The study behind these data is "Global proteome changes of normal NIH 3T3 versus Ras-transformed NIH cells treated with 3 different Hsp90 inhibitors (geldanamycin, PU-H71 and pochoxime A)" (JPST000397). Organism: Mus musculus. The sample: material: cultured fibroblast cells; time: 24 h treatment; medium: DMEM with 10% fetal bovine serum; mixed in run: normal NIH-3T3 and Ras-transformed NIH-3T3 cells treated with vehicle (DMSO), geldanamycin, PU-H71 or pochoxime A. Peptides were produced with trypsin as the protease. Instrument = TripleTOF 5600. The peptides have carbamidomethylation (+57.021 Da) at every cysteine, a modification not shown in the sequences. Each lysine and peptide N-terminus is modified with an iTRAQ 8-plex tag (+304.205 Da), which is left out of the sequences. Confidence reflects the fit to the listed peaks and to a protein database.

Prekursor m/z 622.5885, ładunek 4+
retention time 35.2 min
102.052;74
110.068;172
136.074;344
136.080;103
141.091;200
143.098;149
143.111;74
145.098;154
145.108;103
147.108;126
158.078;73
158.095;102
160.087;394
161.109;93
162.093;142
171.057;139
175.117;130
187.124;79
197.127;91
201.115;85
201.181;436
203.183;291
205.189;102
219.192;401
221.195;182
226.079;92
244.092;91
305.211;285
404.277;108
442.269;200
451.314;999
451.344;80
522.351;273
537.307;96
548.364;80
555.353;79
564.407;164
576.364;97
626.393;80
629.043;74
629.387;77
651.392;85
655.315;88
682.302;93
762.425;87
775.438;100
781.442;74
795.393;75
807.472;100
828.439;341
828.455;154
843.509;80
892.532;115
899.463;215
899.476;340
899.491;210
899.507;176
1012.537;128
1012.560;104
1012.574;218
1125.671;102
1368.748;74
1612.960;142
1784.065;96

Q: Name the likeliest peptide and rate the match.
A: HLASDAIINENYDYLK
Confidence: 0.99
Close rivals: -

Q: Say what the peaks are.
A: [(451.314, "y(1)+"), (136.074, "imm Y"), (305.211, "intact tag"), (1012.574, "b(7)+"), (899.491, "b(6)+"), (442.269, "b(1)+"), (564.407, "y(2)+"), (828.455, "b(5)+"), (1125.671, "b(8)+"), (626.393, "b(3)+"), (555.353, "b(2)+"), (1368.748, "b(10)+")]

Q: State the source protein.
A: Nuclear pore complex protein Nup98-Nup96 (Nup98, Q6PFD9), residues 1652 to 1667.

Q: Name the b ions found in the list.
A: b1, b2, b3, b5, b6, b7, b8 and b10.

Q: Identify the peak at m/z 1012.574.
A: Ion: b(7)+. m/z: 1012.574. Corresponds to the first 7 residues (HLASDAI), charge 1+.

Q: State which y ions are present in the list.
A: y1 and y2.